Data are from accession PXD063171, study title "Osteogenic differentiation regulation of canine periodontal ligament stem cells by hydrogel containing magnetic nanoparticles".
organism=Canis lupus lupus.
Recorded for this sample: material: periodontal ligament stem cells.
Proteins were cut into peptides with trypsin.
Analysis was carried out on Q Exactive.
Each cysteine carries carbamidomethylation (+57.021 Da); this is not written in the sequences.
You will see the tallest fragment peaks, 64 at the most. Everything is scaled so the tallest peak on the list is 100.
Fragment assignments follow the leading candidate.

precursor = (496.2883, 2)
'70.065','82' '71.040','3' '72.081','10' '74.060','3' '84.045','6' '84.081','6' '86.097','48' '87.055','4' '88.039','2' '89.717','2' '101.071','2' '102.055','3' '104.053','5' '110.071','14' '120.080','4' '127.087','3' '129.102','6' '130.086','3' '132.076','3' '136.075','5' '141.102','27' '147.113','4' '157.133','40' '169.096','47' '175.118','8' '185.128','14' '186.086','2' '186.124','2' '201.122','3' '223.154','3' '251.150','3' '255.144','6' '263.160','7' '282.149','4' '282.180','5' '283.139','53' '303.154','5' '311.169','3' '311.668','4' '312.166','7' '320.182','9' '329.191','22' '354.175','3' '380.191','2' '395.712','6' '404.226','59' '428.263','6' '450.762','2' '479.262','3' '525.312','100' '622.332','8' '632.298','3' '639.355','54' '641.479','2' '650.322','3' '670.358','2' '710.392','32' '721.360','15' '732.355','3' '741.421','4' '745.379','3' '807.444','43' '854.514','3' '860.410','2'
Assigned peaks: 175.118 [y(1) +R], 329.191 [y(3) +PG], 428.263 [y(4) +V], 525.312 [y(5) +P], 263.160 [y(5) 2+], 639.355 [y(6) +N], 320.182 [y(6) 2+], 710.392 [y(7) +A], 807.444 [y(8) +P], 404.226 [y(8) 2+], 185.128 [b(2) +AL], 282.180 [b(3) +P], 312.166 [y(3)-NH3], 622.332 [y(6)-NH3], 311.668 [y(6)-NH3 2+], 395.712 [y(8)-NH3 2+], 157.133 [a(2)], 141.102 [internal-PA-CO], 169.096 [internal-PA], 186.086 [internal-AN], 283.139 [internal-PAN], 311.169 [internal-NPV], 380.191 [internal-PANP], 479.262 [internal-PANPV], 70.065 [P immonium], 72.081 [V immonium], 86.097 [L/I immonium], 87.055 [N immonium]
Possible peptides:
- ALPANPVPGR, 99%
Share of listed intensity explained: 83%
From protein: ADAM metallopeptidase domain 19 (ADAM19, A0A8C0RI86)
Residues: 852-861
Taxon: Canis lupus
Order not shown by the fragments: A1-L2, P8-G9